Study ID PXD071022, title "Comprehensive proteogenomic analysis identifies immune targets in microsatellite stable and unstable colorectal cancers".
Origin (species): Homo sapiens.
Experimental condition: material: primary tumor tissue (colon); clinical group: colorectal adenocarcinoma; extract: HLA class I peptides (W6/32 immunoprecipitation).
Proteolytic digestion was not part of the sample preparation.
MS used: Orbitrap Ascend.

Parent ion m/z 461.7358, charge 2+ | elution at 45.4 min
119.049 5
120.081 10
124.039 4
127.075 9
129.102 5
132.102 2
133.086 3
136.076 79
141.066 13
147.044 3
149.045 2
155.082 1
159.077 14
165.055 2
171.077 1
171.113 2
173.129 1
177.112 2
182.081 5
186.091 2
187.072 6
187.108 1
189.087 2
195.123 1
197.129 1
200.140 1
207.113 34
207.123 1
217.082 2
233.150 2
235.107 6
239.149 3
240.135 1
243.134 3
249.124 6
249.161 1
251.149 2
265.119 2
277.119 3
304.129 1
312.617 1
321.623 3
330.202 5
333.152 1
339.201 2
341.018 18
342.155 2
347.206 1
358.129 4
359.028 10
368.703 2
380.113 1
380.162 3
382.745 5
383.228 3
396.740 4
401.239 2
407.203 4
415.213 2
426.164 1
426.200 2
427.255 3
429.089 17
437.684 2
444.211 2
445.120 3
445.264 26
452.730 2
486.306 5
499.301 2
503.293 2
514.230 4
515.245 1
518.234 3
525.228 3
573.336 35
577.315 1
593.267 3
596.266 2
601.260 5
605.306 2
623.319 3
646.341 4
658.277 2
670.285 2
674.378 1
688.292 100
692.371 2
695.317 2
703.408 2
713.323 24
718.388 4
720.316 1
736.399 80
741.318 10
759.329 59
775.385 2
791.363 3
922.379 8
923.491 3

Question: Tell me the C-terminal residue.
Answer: The residue is leucine or isoleucine (L/I).

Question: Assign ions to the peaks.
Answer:
- y6, 736.399
- imm. Y, 136.076
- y5, 573.336
- a2, 159.077
- b2, 187.072
- y4, 486.306
- y3, 330.202
- YSR internal, 407.203
- y6-H2O, 718.388
- b5, 593.267
- b7, 791.363
- y1, 132.102
- y6²⁺, 368.703
- y2, 233.150
- p-H2O²⁺, 452.730

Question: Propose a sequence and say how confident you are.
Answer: GEYSRPTL
Confidence in the match: 0.99